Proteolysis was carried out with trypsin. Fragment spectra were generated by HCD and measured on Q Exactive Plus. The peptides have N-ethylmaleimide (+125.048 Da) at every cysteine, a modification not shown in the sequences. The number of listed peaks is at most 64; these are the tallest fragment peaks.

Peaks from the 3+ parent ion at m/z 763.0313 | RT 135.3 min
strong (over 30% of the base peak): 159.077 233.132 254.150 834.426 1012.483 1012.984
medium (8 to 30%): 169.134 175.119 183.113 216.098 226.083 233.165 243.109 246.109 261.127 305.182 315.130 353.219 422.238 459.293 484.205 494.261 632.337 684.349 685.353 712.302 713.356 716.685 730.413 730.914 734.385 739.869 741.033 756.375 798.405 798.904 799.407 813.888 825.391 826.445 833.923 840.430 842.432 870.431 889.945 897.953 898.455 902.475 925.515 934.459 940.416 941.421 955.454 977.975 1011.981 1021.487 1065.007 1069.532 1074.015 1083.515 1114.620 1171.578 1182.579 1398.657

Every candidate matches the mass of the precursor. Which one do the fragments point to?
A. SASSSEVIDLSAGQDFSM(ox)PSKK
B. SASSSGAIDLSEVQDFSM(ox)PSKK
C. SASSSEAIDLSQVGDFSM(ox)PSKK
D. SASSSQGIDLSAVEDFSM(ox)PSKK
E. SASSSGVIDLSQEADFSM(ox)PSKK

SASSSGAIDLSEVQDFSM(ox)PSKK, option B.

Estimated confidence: near certain
Labelled peaks: 159.077 = b2; 216.098 = internal SGA; 246.109 = b3; 315.130 = b4-H2O; 459.293 = y4; 756.375 = y13^2; 813.888 = y14^2; 840.430 = y7; 870.431 = y15^2; 934.459 = y17^2; 955.454 = y8; 977.975 = y18^2; 1012.483 = y19-H2O^2; 1012.984 = y19-NH3^2; 1021.487 = y19^2; 1065.007 = y20^2; 1083.515 = y9; 1182.579 = y10; 1398.657 = y12